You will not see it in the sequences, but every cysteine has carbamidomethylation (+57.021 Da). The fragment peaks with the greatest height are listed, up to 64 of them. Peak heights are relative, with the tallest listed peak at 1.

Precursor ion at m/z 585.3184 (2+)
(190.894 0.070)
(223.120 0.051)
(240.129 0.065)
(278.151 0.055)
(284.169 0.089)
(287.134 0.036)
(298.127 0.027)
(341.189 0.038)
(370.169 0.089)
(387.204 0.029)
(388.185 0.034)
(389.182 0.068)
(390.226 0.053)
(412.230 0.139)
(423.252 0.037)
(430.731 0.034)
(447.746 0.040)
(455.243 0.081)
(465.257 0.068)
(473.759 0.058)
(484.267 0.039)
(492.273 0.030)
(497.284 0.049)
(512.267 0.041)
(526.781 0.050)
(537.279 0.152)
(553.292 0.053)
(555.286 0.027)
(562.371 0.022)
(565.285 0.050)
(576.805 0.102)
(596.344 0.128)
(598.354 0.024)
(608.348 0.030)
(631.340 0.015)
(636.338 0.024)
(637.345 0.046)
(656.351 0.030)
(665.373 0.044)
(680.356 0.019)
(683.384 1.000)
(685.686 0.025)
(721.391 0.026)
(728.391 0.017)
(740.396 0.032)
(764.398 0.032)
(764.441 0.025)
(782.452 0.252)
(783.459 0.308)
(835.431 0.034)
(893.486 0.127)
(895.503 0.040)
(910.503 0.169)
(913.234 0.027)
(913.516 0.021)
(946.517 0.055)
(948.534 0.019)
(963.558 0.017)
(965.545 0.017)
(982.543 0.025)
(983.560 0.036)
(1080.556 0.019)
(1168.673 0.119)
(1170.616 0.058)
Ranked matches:
  TSAQVSLAAGHK - confident
PTMs: none | Formula: C49H84N16O17 | Monoisotopic mass: 1168.6200 Da | Precursor mass error: +1.9 ppm | Intensity explained: 51% | Bonds covered: 8 of 11 | Order not fixed by the main ion series: T1-A3, L7-A8
Ion assignments: 284.17 is y2; 341.19 is y3; 412.23 is y4; 596.34 is y6; 683.38 is y7; 782.45 is y8; 910.50 is y9; 388.19 is b4; 512.27 is b11++; 665.37 is y7-H2O; 764.44 is y8-H2O; 893.49 is y9-NH3; 370.17 is b4-H2O; 740.40 is b8-H2O; 576.81 is precursor-NH3++; 287.13 is int. SAQ

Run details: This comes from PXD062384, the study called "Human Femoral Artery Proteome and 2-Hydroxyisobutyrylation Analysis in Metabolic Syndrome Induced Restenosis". Sample species: Homo sapiens. Proteolytic enzyme: trypsin. Acquired on timsTOF Pro. Fragment m/z values are singly charged equivalents where a charge could be assigned, and as recorded otherwise.